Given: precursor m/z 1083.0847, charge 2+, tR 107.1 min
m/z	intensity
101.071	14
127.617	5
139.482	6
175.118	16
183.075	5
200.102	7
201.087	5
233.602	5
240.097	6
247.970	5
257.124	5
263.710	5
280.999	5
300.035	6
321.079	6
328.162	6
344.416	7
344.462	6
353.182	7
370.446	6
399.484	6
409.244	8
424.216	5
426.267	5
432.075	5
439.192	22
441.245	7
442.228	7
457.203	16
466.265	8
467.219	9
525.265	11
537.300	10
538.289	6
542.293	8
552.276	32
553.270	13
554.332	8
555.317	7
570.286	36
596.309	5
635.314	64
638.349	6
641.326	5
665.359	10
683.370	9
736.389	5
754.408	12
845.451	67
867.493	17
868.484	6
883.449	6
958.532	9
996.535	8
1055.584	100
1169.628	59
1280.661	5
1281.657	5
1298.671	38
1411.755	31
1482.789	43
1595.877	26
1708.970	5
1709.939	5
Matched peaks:
y1	175.118
y3	467.219
y5	635.314
y7	845.451
y8	958.532
y9	1055.584
y10	1169.628
y11	1298.671
y12	1411.755
y13	1482.789
y14	1595.877
y15	1708.970
b2	201.087
b4	457.203
b5	570.286
b6	683.370
b7	754.408
b8	867.493
b9	996.535
y11-H2O	1280.661
y11-NH3	1281.657
y11-NH3++	641.326
b2-H2O	183.075
b4-H2O	439.192
b5-H2O	552.276
b6-H2O	665.359
b7-H2O	736.389
a5	542.293
internal AQ	200.102
internal QQ	257.124
internal AQQ	328.162
internal QLLA	426.267
internal AQQL	441.245
imm(Q)	101.071
Best hit: EAQQLLALENPLPLPAYER
Probability correct: 99%
Molecular formula: C98H157N25O30 | Calculated monoisotopic mass: 2164.1528 Da | Explained intensity: 78% | Backbone bonds with an ion: 13 of 18 | From protein: Glycine--tRNA ligase alpha subunit (glyQ, P67026) | Position in protein: 229-247 | Measured neutral mass: 2164.155 Da | Order taken from the database: E1-A2, P13-L14, P15-A16, Y17-E18

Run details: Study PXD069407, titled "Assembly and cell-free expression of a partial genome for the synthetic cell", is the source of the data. Proteolytic enzyme: trypsin. MS used: Q Exactive.